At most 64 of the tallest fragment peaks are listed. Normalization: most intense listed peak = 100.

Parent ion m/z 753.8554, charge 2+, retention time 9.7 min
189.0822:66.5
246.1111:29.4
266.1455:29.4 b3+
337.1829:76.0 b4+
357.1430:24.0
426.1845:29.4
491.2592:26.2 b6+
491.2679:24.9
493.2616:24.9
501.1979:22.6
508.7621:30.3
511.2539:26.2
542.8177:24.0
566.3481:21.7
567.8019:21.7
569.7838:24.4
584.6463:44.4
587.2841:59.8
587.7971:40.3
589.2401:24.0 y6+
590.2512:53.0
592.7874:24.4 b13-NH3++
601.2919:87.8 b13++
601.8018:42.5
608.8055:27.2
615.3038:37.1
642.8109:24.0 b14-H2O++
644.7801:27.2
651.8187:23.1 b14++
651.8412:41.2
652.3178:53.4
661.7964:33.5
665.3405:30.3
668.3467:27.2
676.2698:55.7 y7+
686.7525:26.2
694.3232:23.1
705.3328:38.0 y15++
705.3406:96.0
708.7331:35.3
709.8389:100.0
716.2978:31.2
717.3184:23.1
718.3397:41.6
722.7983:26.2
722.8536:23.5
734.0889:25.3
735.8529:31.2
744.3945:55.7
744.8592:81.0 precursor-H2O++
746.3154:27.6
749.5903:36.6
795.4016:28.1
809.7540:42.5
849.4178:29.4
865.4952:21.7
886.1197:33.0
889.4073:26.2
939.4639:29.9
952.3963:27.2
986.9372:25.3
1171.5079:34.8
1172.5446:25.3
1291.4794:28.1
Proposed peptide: PPAAPGPKDSPGETDA, probability 0.99
Mods: none
Molecular formula: C64H99N17O25
Calculated mass: 1505.6998 Da
Share of listed intensity explained: 21%
Cleavages seen: 8 of 15
Taxon: Mus musculus
Measured neutral mass: 1505.696 Da
Order not fixed by the main ion series: P2-A3, P5-G6, P7-D9, P11-E13, D15-A16

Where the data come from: Material from Mus musculus was analysed. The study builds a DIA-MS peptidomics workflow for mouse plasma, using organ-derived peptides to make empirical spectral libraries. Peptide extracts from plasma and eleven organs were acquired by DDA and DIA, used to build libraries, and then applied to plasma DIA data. Sample details: material: cerebellum; extract: endogenous peptide extract. Take into account that no protease digestion was applied to these peptides. Acquired on timsTOF HT.